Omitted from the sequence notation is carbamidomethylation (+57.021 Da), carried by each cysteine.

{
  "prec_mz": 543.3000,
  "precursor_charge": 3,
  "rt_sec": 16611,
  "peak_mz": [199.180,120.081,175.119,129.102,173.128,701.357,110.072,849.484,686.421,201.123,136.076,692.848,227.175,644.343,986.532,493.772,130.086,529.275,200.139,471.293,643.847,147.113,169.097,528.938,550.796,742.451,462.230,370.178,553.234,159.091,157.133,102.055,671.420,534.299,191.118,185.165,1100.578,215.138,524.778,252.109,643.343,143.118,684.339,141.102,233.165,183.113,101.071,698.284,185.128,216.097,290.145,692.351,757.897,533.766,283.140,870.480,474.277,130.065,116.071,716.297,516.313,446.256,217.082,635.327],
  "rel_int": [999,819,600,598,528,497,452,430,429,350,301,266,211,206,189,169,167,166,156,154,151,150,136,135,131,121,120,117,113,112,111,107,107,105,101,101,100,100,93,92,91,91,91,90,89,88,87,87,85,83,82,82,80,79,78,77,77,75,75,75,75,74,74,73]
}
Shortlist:
  LIN[Deamidated]SVNHYGLLIDR - 0.99
PTMs: deamidation on N3 | Chemical formula: C73H118N20O22 | Calculated monoisotopic mass: 1626.8730 Da | Bond coverage: 10 of 13 | Observed mass: 1626.878 Da | Residues whose order the peaks leave open: S4-V5, G9-L10
Fragment assignments: 110.072 is imm. H, 136.076 is imm. Y, 175.119 is y_1+, 199.180 is a_2+, 227.175 is b_2+, 252.109 is NH internal, 290.145 is y_2+, 493.772 is y_8++, 516.313 is y_4+, 550.796 is y_9++, 635.327 is y_11-NH3++, 643.847 is y_11++, 644.343 is y_11++ isotope, 686.421 is y_6+, 692.351 is y_12-H2O++, 692.848 is y_12-NH3++, 701.357 is y_12++, 757.897 is y_13++, 849.484 is y_7+, 986.532 is y_8+, 1100.578 is y_9+

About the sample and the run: Source species: Homo sapiens. Sample conditions: material: ejaculated spermatozoa. Peptides were produced with trypsin as the protease. Fragmentation: HCD.